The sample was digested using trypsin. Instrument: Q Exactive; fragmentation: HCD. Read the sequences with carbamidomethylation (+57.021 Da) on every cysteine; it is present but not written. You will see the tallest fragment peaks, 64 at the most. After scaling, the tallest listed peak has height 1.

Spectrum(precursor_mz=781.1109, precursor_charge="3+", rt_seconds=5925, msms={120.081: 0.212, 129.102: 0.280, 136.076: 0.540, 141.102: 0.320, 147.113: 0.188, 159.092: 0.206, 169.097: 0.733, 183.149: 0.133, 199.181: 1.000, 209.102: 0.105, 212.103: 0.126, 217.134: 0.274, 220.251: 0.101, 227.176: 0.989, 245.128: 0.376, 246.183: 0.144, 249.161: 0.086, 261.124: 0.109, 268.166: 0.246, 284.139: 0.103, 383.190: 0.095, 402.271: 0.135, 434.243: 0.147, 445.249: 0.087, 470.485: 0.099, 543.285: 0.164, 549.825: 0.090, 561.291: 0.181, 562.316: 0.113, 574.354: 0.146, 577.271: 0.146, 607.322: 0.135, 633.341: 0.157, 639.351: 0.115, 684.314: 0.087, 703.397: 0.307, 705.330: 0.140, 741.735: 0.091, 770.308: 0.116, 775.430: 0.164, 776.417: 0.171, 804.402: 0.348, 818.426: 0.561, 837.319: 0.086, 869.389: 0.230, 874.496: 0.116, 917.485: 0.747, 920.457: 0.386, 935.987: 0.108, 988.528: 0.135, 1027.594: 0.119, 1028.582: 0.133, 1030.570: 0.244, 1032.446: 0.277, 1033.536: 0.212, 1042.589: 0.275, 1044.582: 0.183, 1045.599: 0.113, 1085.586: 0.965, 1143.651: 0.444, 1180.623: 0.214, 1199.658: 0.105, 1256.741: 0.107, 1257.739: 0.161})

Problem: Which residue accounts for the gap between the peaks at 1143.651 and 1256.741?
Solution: Delta = 113.090; match: leucine or isoleucine (L/I) (residue mass 113.084).

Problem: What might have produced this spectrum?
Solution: LLLPNVHEQVIPAVN[+0.9840]EATGVVK
Match confidence: 99%

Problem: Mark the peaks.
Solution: 129.102 y1-H2O+, 141.102 internal-PA-CO, 147.113 y1+, 169.097 internal-PA, 199.181 a2+, 212.103 internal-PN, 227.176 b2+, 246.183 y2+, 268.166 internal-PAV, 383.190 internal-PAVN[+0.9840], 402.271 y4+, 574.354 y6+, 577.271 internal-PNVHE, 703.397 y7+, 705.330 internal-PNVHEQ, 775.430 precursor-NH3+++, 818.426 y8+, 917.485 y9+, 988.528 y10+, 1044.582 b9+, 1085.586 y11+, 1143.651 b10+, 1256.741 b11+, 1257.739 b11+ M+1